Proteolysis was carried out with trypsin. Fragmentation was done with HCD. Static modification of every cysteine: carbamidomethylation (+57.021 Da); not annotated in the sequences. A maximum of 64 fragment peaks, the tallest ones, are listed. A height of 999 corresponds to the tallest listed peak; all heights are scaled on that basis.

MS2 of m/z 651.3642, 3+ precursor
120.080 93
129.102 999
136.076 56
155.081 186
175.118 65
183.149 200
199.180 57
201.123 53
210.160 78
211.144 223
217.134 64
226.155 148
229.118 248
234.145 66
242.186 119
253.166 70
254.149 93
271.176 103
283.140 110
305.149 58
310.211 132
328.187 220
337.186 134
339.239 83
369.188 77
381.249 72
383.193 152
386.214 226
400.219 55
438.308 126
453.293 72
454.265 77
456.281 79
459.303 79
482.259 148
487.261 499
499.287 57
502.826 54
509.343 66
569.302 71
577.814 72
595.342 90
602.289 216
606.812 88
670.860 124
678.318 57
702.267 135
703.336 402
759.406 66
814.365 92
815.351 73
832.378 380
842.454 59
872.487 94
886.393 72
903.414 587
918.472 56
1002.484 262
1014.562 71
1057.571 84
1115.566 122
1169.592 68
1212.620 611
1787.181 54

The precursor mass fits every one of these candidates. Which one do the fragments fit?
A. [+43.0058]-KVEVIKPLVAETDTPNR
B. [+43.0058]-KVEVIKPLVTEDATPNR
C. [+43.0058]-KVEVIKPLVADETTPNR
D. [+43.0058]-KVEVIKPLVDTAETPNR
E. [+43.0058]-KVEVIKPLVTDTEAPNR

The answer is A.

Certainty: high, 99%
Peak assignments: 175.118 [y1], 183.149 [internal-PL-CO], 201.123 [internal-VE-CO], 211.144 [internal-PL], 226.155 [internal-KP], 229.118 [internal-VE], 242.186 [internal-IK], 253.166 [b2-H2O], 254.149 [b2-NH3], 271.176 [b2], 310.211 [internal-PLV], 328.187 [internal-VEV], 339.239 [internal-IKP], 369.188 [y3-NH3], 381.249 [internal-PLVA], 383.193 [b3-NH3], 386.214 [y3], 400.219 [b3], 438.308 [internal-VIKP], 482.259 [b4-NH3], 487.261 [y4], 499.287 [b4], 595.342 [b5-NH3], 602.289 [y5], 606.812 [y11++], 670.860 [y12++], 703.336 [y6], 814.365 [y7-H2O], 815.351 [y7-NH3], 832.378 [y7], 886.393 [y8-NH3], 903.414 [y8], 1002.484 [y9], 1115.566 [y10], 1212.620 [y11]